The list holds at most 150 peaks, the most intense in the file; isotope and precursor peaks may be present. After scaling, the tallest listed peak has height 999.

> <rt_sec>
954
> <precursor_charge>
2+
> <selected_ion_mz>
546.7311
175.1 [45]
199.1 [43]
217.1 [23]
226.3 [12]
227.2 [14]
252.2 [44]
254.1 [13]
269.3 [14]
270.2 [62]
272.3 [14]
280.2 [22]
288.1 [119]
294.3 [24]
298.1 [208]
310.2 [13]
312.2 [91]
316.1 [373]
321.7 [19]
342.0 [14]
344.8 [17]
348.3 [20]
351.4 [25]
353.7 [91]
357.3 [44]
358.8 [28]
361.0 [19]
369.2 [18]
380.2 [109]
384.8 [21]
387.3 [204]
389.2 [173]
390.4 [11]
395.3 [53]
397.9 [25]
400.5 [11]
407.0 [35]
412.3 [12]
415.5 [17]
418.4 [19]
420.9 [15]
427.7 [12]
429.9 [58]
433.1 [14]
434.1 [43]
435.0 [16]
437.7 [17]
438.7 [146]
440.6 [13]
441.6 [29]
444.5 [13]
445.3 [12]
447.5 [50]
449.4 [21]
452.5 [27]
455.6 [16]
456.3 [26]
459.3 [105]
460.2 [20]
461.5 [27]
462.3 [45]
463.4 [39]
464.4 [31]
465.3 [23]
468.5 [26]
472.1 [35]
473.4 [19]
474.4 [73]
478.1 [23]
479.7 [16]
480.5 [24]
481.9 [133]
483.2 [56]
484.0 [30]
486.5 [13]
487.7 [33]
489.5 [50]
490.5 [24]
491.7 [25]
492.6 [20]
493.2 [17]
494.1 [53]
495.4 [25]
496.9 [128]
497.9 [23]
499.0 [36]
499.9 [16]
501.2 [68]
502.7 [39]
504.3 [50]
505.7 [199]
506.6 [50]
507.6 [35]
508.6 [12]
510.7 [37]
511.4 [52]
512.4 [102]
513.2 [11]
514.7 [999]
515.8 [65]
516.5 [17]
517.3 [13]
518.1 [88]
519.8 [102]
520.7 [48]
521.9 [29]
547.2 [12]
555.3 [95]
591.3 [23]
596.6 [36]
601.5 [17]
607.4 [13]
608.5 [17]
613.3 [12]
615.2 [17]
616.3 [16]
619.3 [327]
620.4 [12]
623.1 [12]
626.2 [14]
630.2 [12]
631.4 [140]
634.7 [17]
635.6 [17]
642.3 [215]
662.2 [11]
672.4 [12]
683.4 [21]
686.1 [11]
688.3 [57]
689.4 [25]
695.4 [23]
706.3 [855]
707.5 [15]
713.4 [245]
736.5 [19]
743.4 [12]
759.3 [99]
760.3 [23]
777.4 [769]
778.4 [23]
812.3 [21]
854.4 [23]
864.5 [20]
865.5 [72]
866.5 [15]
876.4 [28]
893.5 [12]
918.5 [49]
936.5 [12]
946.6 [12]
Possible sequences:
#1 [Formyl]-STVASC[Carbamidomethyl]M[Oxidation]HR: good, 85%
Formula: C41H69N15O16S2; Theoretical neutral mass: 1091.4488 Da; Precursor error: -1.1 ppm; Explained intensity: 43%; Backbone bonds with an ion: 7 of 8; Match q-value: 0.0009; Protein match: Calcium/calmodulin-dependent protein kinase type II subunit alpha (Camk2a, P11275); Location: 275-283; Organism: Rattus norvegicus; Measured neutral mass: 1091.448 Da; Residues the ladder does not order: S1-T2
Assignments: y_1 (175.1) | y_2 (312.2) | y_3 (459.3) | y_4 (619.3) | y_5 (706.3) | y_5++ (353.7) | y_6 (777.4) | y_6++ (389.2) | y_7 (876.4) | y_7++ (438.7) | b_2 (217.1) | b_3 (316.1) | b_4 (387.3) | b_8 (918.5) | y_5-H2O (688.3) | y_6-H2O (759.3) | y_6-H2O++ (380.2) | b_2-H2O (199.1) | b_3-H2O (298.1) | b_5-H2O (456.3) | a_3 (288.1) | y_3 isotope (460.2) | y_4 isotope (620.4) | y_5 isotope (707.5) | y_6 isotope (778.4)

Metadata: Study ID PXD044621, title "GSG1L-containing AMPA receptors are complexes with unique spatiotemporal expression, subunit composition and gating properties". Organism: Rattus norvegicus. Sample details: material: brain membranes; extract: affinity purified protein complexes, in-gel tryptic digest. Digested with trypsin. Acquisition was done on LTQ Orbitrap Elite. Fragment m/z values are accurate only to about 0.5.